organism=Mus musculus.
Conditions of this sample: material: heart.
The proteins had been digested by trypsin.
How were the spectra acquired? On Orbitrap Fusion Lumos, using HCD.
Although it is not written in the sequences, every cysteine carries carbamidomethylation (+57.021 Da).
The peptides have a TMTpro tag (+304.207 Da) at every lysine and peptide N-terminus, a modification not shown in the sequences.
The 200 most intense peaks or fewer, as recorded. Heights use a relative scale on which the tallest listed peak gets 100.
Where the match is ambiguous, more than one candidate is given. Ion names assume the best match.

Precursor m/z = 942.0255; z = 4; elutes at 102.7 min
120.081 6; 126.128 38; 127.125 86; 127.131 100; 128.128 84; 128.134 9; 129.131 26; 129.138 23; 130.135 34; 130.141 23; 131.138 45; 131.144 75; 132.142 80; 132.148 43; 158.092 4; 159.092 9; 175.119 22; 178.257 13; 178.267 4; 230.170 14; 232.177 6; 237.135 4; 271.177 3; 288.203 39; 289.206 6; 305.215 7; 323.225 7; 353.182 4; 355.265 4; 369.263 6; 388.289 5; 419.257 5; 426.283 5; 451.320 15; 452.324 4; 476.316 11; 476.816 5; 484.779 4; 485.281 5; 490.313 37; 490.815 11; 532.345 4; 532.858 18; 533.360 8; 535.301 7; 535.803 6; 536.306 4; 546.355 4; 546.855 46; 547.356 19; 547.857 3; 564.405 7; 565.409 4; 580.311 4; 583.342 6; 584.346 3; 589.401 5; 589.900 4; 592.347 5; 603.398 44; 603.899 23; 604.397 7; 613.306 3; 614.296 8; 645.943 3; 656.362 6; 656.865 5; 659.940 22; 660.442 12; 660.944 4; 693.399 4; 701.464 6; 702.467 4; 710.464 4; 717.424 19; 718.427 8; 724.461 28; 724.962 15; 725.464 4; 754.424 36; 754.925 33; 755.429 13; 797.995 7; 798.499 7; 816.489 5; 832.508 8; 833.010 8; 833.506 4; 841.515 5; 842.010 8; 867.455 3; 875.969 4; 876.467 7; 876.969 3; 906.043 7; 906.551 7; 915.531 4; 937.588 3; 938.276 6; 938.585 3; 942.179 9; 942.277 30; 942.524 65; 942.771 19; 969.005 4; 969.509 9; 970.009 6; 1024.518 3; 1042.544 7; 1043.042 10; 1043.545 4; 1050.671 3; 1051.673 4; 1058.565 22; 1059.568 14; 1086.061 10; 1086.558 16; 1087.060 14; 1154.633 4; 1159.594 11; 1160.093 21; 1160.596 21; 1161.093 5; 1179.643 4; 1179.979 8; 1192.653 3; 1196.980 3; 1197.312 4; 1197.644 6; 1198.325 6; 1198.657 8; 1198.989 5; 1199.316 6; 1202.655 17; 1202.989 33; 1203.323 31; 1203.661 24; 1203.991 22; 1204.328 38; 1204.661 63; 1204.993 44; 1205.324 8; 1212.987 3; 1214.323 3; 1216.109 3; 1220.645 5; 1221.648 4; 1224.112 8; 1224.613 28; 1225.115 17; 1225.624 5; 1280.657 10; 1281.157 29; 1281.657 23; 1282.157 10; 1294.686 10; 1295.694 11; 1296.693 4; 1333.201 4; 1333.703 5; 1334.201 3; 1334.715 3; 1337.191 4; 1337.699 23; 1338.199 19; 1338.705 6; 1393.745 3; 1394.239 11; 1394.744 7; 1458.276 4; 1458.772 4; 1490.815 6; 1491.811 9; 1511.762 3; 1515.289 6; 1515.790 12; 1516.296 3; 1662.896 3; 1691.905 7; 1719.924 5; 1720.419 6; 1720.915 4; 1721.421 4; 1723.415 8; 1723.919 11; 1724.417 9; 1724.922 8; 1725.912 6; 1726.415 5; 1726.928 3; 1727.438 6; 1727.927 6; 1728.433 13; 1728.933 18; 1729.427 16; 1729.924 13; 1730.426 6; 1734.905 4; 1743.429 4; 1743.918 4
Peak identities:
ion	m/z
y(1) +R	175.119
y(2) +L	288.203
y(4) +YE	580.311
y(5) +I	693.399
y(9)	1058.565
y(11)^2+ +PR	656.362
y(13)^2+ +PV	754.424
y(15)^2+ +NE	875.969
y(16)^2+ +W	969.005
y(17)^2+ +F	1042.544
y(18)^2+ +S	1086.061
y(19)^2+ +F	1159.594
y(20)^2+ +E	1224.112
y(21)^2+ +L	1280.657
y(22)^2+ +L	1337.191
y(23)^2+ +L	1393.745
b(1)^2+ +K	369.263
b(2)^2+ +N	426.283
b(3)^2+ +Q	490.313
b(4)^2+ +L	546.855
b(5)^2+ +L	603.398
b(6)^2+ +L	659.940
b(7)^2+ +E	724.461
b(8)^2+ +F	797.995
b(9)^2+ +S	841.515
y(1)-NH3	158.092
y(2)-NH3	271.177
y(11)-NH3	1294.686
y(13)-NH3	1490.815
y(15)-NH3^2+	867.455
b(9)-H2O^2+	832.508
b(10)-H2O^2+	906.043
imm F	120.081
imm W	159.092
cleaved tag	305.215
reporter	126.128
reporter	127.125
reporter	127.131
reporter	128.128
reporter	128.134
reporter	129.131
reporter	129.138
reporter	130.135
reporter	130.141
reporter	131.138
reporter	131.144
reporter	132.142
reporter	132.148
y(2) isotope	289.206
b(3)^2+ isotope	490.815
b(4)^2+ isotope	547.356
b(4)^2+ 2nd isotope	547.857
b(5)^2+ isotope	603.899
b(5)^2+ 2nd isotope	604.397
y(11)^2+ isotope	656.865
b(6)^2+ isotope	660.442
b(6)^2+ 2nd isotope	660.944
b(7)^2+ isotope	724.962
b(7)^2+ 2nd isotope	725.464
y(13)^2+ isotope	754.925
y(13)^2+ 2nd isotope	755.429
b(8)^2+ isotope	798.499
b(9)-H2O^2+ isotope	833.010
b(9)-H2O^2+ 2nd isotope	833.506
b(9)^2+ isotope	842.010
y(15)^2+ isotope	876.467
y(15)^2+ 2nd isotope	876.969
b(10)-H2O^2+ isotope	906.551
y(17)^2+ isotope	1043.042
y(17)^2+ 2nd isotope	1043.545
y(9) isotope	1059.568
y(18)^2+ isotope	1086.558
y(18)^2+ 2nd isotope	1087.060
y(19)^2+ isotope	1160.093
y(19)^2+ 2nd isotope	1160.596
y(19)^2+ 3rd isotope	1161.093
y(21)^2+ isotope	1281.157
y(21)^2+ 2nd isotope	1281.657
y(21)^2+ 3rd isotope	1282.157
y(11)-NH3 isotope	1295.694
y(11)-NH3 2nd isotope	1296.693
y(23)^2+ isotope	1394.239
y(23)^2+ 2nd isotope	1394.744
y(13)-NH3 isotope	1491.811
Peptide matches: {"KNQLLLEFSFWNEPVPRPGPNIYELR": "secure, 99%"}
Modifications: only the fixed ones
Bonds covered: 18 of 25
Source protein: Protein NipSnap homolog 2 (Nipsnap2, O55126)
Residues: 160-185
Order not shown by the fragments: N12-E13, P14-V15, P16-R17, P18-N21, Y23-E24